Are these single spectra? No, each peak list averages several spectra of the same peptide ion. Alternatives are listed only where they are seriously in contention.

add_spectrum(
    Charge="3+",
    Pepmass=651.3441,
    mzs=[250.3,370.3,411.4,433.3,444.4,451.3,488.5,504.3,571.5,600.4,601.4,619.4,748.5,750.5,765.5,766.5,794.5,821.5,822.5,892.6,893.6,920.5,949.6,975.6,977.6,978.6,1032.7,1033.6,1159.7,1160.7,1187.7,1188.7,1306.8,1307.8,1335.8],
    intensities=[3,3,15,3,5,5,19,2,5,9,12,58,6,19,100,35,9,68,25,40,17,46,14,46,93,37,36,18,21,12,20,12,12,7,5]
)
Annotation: 765.5 = y(7); 975.6 = y(9); 488.5 = y(9)++; 1032.7 = y(10); 750.5 = b(6); 821.5 = b(7); 411.4 = b(7)++; 920.5 = b(8); 977.6 = b(9); 1187.7 = b(11); 433.3 = y(4)-NH3; 504.3 = y(5)-NH3; 600.4 = y(6)-H2O; 601.4 = y(6)-NH3; 892.6 = a(8); 949.6 = a(9); 1159.7 = a(11); 1306.8 = a(12); 766.5 = y(7) iso1; 822.5 = b(7) iso1; 978.6 = b(9) iso1; 1033.6 = y(10) iso1; 1188.7 = b(11) iso1
Match: ADRPFYAVGPIFPAGFAR, 0.90
Molecular formula: C94H134N24O22; Calculated monoisotopic mass: 1951.0105 Da; Bonds covered: 5 of 17; Residues whose order the peaks leave open: A1-Y6, P10-I11, F12-R18

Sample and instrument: Species sampled: Zea mays. Spectra were acquired by HCD fragmentation. Fragment masses are of low resolution, good to about 0.5 m/z.